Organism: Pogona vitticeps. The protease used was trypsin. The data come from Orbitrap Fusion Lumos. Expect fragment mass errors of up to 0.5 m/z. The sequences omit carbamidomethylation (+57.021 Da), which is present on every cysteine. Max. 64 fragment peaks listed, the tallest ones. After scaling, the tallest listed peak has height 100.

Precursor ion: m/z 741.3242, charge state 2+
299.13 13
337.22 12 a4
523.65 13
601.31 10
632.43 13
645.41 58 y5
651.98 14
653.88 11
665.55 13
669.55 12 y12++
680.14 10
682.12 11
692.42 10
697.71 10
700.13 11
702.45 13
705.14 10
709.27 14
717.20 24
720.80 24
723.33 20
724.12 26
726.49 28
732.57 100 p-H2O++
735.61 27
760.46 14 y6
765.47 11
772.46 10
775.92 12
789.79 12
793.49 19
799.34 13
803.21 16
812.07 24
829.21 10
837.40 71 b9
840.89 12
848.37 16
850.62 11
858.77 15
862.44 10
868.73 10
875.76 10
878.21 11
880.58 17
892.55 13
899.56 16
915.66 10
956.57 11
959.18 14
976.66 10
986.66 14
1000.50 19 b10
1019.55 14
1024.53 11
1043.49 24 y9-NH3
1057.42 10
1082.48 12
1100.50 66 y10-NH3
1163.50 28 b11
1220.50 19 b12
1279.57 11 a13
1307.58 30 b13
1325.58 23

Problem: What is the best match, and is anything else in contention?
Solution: SGGYGGSRDYYGSR [99%]

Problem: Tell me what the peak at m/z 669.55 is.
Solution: The ion y12++ gives the peak at m/z 669.55; it corresponds to the last 12 residues (GYGGSRDYYGSR), charge 2+.

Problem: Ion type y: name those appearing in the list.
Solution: y5, y6 and y12.

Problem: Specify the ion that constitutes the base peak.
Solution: m/z 732.57 is due to p-H2O++, that is, the whole peptide after loss of water.